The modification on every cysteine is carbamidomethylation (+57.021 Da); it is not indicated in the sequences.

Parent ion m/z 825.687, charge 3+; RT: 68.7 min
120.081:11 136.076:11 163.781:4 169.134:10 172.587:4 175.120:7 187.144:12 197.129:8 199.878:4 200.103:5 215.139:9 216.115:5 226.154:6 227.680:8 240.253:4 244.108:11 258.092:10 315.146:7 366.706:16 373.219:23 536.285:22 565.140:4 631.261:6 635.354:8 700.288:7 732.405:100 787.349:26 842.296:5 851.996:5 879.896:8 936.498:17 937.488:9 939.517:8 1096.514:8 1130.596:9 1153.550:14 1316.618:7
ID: GWAQMGSPSPCYGCGFPVYPTR (90%)
Elemental formula: C110H155N29O31S3 | Monoisotopic mass: 2474.0606 Da | Explained intensity: 77% | Species: Homo sapiens | Neutral mass: 2474.039 Da
Ion assignments: {"imm F": 120.081, "imm Y": 136.076, "internal PV-CO": 169.134, "y1": 175.120, "internal PV": 197.129, "internal AQ": 200.103, "a2": 216.115, "b2": 244.108, "internal PC": 258.092, "b3": 315.146, "y6^2+": 366.706, "y3": 373.219, "y4": 536.285, "b6": 631.261, "y5": 635.354, "b7-H2O": 700.288, "y6": 732.405, "y13^2+": 787.349, "y8": 936.498, "y9": 1096.514, "y10": 1153.550, "y11": 1316.618}

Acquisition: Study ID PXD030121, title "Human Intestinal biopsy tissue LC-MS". This sample is of Homo sapiens origin. Sample details: material: colon biopsy tissue; clinical group: severe ulcerative colitis; treatment: none (no infliximab history). For digestion, trypsin was used. Instrument used: Orbitrap Exploris 480. Fragmentation used: HCD.